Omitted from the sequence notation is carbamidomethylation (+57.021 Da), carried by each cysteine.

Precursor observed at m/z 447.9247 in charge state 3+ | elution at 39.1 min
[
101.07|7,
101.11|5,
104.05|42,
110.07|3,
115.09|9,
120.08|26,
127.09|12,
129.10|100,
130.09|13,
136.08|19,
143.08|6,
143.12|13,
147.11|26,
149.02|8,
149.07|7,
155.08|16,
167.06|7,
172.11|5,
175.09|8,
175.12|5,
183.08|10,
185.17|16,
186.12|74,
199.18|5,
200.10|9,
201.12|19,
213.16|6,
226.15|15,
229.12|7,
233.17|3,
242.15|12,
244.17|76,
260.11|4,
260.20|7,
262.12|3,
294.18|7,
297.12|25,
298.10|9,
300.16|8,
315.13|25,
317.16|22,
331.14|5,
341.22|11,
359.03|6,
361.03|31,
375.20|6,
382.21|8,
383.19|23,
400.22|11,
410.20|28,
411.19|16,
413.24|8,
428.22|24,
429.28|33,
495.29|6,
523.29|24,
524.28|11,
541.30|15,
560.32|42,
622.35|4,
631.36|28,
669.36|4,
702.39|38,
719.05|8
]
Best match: QADILVAAMGKPK - 0.99
PTMs: none
Molecular formula: C59H104N16O17S
Monoisotopic mass: 1340.7486 Da
Matched intensity: 76%
Bonds covered: 10 of 12
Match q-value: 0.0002
Protein match: Bifunctional protein FolD (folD, S5ZWL1)
Protein positions: 203-215
Observed mass: 1340.752 Da
Peak assignments:
147.11: y1+ +K
244.17: y2+ +P
429.28: y4+ +GK
560.32: y5+ +M
631.36: y6+ +A
702.39: y7+ +A
200.10: b2+ +QA
315.13: b3+ +D
428.22: b4+ +I
541.30: b5+ +L
129.10: y1-H2O+
130.09: y1-NH3+
226.15: y2-H2O+
183.08: b2-NH3+
297.12: b3-H2O+
298.10: b3-NH3+
410.20: b4-H2O+
411.19: b4-NH3+
523.29: b5-H2O+
622.35: b6-H2O+
101.07: a1+
172.11: a2+
400.22: a4+
115.09: internal-AA-CO
143.08: internal-AA
185.17: internal-LV-CO
186.12: internal-GK
201.12: internal-DI-CO
213.16: internal-LV
229.12: internal-DI
242.15: internal-VAA
260.11: internal-AMG
300.16: internal-ADI
317.16: internal-MGK
331.14: internal-AAMG
413.24: internal-ADIL
101.11: immonium K
104.05: immonium M

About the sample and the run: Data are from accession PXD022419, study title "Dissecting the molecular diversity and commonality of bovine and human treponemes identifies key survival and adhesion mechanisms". Digestion of the proteins employed trypsin. MS used: Q Exactive.